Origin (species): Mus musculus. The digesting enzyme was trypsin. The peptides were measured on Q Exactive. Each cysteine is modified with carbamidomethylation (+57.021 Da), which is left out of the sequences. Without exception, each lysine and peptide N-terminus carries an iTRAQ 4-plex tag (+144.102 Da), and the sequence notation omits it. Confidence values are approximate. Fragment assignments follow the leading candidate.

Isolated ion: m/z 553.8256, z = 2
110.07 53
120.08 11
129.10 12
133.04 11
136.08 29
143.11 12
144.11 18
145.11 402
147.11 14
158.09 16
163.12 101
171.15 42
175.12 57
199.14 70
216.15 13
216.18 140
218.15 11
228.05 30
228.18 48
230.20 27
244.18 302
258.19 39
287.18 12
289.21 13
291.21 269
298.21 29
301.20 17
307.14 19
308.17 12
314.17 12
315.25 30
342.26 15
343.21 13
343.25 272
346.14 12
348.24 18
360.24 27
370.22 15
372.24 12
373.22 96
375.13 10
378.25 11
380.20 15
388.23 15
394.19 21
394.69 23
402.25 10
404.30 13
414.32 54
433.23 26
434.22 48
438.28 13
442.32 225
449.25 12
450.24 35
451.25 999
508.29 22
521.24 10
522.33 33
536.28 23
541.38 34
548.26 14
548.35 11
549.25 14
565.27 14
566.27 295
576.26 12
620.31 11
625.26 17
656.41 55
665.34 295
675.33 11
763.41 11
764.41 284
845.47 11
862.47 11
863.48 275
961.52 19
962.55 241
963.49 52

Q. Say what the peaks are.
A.
y1 291.21
y2 451.25
y3 566.27
y4 665.34
y5 764.41
y6 863.48
b1 244.18
b2 343.25
b3 442.32
b4 541.38
b5 656.41
y2-H2O 433.23
y2-NH3 434.22
y3-H2O 548.26
y3-NH3 549.25
y6-H2O 845.47
a1 216.18
a2 315.25
a3 414.32
internal VV-CO 171.15
internal VV 199.14
internal VVV 298.21
internal VVD 314.17
internal VDC 375.13
imm C(cam) 133.04
cleaved tag 145.11

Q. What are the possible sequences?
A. VVVVDCK
Conf.: 99%